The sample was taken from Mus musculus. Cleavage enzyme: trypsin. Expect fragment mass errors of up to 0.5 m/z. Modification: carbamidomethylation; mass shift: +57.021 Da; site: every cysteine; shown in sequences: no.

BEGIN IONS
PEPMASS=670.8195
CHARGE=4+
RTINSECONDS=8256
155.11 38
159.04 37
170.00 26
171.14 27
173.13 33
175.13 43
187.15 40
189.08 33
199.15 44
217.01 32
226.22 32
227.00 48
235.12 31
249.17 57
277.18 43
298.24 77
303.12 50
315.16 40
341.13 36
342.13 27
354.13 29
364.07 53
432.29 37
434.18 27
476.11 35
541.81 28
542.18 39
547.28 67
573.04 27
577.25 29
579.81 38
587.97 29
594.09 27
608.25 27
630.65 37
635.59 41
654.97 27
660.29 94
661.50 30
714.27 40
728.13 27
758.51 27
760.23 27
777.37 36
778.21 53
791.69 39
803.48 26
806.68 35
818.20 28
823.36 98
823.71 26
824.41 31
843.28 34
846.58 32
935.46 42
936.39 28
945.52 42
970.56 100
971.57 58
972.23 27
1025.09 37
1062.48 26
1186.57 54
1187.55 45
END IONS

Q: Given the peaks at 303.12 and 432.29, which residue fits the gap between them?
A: The residue matching the gap of 129.17 is glutamate (E), residue mass 129.04.

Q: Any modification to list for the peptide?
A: No.

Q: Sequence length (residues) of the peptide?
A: Number of residues: 21.

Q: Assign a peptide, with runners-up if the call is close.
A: WKISFDPQDTFESEFYLDEKR
How sure: high

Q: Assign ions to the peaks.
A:
Imm-W	159.04
y1+	175.13
y2+	303.12
b2+	315.16
y3+	432.29
y4+	547.28
y9++	594.09
y15+++	635.59
y5+	660.29
b6+	777.37
b13++	791.69
y6+	823.36
y7+	970.56
y7+ isotope	971.57
y9+	1186.57
y9+ isotope	1187.55